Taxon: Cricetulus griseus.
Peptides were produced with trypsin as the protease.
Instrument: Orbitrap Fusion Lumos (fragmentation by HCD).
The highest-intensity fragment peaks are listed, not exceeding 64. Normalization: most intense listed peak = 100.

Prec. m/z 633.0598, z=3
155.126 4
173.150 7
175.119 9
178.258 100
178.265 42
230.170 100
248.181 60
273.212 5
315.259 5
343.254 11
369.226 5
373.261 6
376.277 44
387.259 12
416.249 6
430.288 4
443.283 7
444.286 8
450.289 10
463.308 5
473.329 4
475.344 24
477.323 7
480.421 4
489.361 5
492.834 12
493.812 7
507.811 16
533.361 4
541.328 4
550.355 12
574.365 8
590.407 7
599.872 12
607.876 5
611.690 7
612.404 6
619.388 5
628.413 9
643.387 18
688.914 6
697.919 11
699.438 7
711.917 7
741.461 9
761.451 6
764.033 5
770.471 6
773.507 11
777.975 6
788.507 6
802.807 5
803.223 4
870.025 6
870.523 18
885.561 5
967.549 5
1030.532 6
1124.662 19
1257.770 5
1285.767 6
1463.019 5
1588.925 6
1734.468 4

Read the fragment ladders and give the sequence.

The neutral mass is 1896.158 Da for the 3+ precursor at m/z 633.0598.

With water plus a proton (19.018) as the starting point, the y ladder from the C-terminus reads:
y1 376.277: +357.259 = K(+229.16)
y2 475.344: +99.067 = V
y3 612.404: +137.060 = H
y4 699.438: +87.034 = S
y5 770.471: +71.033 = A
y 1124.662: +354.191 = an unassigned stretch
From the last y ion to the intact peptide (MH+): 772.50 = a gap (could be K(+229.16) + W, after taking off the terminal +229.16, in either order)

Starting from a proton (1.007), the b series reads from the N-terminus:
b1 416.249: +415.242 = W with the terminal +229.16
b2 773.507: +357.258 = K(+229.16)
b 1285.767: +512.260 = an unassigned stretch
Interval from the last b ion to the full peptide (MH+ less H2O): 593.39 = an unassigned stretch

Result: [TMT6plex]-WK[TMT6plex][354.191 Da]ASHVK[TMT6plex], incomplete where a mass is shown.

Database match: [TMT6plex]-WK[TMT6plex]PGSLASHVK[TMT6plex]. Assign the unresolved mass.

Gap 354.191 -> PGSL (354.190)
Whole peptide: calculated 1896.155 Da, measured 1896.158.

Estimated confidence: confident
Explained peaks: 376.277 [y1+]; 475.344 [y2+]; 612.404 [y3+]; 699.438 [y4+]; 770.471 [y5+]; 1124.662 [y9+]; 741.461 [y10++]; 416.249 [b1+]; 773.507 [b2+]; 387.259 [b2++]; 507.811 [b5++]; 599.872 [b7++]; 1285.767 [b8+]; 643.387 [b8++]; 711.917 [b9++]; 761.451 [b10++]; 1257.770 [a8+]; 230.170 [tag ion]